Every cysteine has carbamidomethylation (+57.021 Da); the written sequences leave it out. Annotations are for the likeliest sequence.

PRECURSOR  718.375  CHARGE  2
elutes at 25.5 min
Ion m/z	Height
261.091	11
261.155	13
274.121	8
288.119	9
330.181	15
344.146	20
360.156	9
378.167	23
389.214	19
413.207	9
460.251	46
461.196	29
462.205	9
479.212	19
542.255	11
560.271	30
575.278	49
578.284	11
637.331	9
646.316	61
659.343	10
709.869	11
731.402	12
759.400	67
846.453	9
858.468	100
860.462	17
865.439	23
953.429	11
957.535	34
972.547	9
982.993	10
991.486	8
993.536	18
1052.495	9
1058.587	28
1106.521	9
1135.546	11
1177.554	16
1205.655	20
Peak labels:
* 865.439 = y7
* 344.146 = b3
* 993.536 = y8
* 709.869 = parent-NH3(2+)
* 637.331 = y5
Shortlist: {"VDEVKDLSLFDR": 0.90}
Mods: none | Elemental formula: C63H102N16O22 | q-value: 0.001 | Protein: Oxidoreductase, short chain dehydrogenase/reductase family (MXAN_0817, Q1DE43) | Position in protein: 99-110 | Organism: Myxococcus xanthus | Measured neutral mass: 1434.735 Da
Probably co-isolated: TEFTVVLANAGANK (2+), giving y2 261.155, b3 378.167, y4 389.214, y5 460.251, b4 479.212, b5 578.284

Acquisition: The sample derives from Myxococcus xanthus DK 1622. Experimental condition: strain: DK1622 background; material: cells. The protein sample was treated with trypsin for digestion. Instrument: Orbitrap Exploris 480; fragmentation: HCD.